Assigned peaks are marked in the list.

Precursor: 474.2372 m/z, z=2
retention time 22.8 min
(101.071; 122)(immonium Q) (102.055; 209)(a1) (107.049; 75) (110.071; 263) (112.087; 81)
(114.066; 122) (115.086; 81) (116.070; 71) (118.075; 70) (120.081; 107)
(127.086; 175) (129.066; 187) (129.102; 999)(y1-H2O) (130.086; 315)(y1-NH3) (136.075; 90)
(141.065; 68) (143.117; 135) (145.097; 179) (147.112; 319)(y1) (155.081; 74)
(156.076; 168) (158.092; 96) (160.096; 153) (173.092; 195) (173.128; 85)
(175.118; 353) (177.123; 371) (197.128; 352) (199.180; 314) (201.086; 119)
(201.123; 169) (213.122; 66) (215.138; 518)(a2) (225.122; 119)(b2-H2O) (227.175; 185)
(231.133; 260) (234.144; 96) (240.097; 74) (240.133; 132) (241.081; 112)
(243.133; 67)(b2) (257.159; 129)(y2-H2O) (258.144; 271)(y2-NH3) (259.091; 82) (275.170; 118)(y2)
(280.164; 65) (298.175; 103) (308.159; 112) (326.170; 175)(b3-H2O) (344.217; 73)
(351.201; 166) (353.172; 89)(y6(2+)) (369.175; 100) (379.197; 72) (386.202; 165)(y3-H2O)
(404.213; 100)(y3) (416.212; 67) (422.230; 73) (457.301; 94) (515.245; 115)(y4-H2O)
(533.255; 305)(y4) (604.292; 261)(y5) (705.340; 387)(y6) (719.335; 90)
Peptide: ELTAEEQK (prob. 99%)
Modifications: none
Formula: C39H66N10O17
Monoisotopic mass: 946.4607 Da
Error: -0.9 ppm
Cleavages seen: 6 of 7
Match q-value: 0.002
Neutral mass: 946.460 Da

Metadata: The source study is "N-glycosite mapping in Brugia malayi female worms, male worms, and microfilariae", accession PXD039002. The sample is from Brugia malayi. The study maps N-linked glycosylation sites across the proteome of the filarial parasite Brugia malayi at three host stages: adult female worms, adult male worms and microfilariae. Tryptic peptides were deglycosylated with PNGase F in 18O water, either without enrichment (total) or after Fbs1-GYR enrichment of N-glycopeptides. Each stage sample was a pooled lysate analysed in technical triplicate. Sample details: material: microfilariae; time: microfilariae; treatment: PNGase F deglycosylation in 18O water; extract: total tryptic peptides (no enrichment). The enzyme used for digestion was trypsin. Data were collected with HCD fragmentation on Q Exactive.